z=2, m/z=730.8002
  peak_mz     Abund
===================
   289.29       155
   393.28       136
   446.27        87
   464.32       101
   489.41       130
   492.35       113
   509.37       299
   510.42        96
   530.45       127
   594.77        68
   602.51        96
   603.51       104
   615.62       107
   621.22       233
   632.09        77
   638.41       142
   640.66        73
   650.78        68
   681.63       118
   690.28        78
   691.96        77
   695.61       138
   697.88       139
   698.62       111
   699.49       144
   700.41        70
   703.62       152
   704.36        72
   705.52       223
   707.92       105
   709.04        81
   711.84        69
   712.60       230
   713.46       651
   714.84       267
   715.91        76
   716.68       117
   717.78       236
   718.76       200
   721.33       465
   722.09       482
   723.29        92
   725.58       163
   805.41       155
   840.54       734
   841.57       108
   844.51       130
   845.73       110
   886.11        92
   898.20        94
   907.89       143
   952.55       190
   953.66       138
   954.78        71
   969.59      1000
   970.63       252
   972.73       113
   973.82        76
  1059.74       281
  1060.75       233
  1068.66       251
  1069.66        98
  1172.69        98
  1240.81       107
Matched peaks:
- y3, 289.29
- b4, 393.28
- a5, 464.32
- b5, 492.35
- y5, 509.37
- y5 M+1, 510.42
- b6-H2O, 603.51
- y6, 638.41
- y13-H2O++, 640.66
- parent-H2O++, 722.09
- y7, 725.58
- b8-H2O, 805.41
- y8, 840.54
- y8 M+1, 841.57
- b9, 952.55
- b9 M+1, 953.66
- y9, 969.59
- y9 M+1, 970.63
- y10, 1068.66
- y10 M+1, 1069.66
- b11, 1172.69
- y12, 1240.81
Best match: YGGDVEDSEGYGGR
Reliability: 0.99
Next best: none found
Modified residues: none | Elemental formula: C60H85N17O26 | Precursor error: +0.5 ppm | Source protein: Uncharacterized protein (SELMODRAFT_446260, D8SPX1) | Species: Selaginella moellendorffii | Precursor neutral mass: 1459.586 Da

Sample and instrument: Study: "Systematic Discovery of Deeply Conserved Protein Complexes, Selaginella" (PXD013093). The sample originates from Selaginella moellendorffii. Recorded for this sample: run type: fraction series; material: green tissue; extract: native protein extract, size exclusion chromatography; fraction: SEC fraction 06. For digestion, trypsin was used. Spectrometer: Orbitrap Fusion Lumos. Fragment tolerance: 0.5 m/z.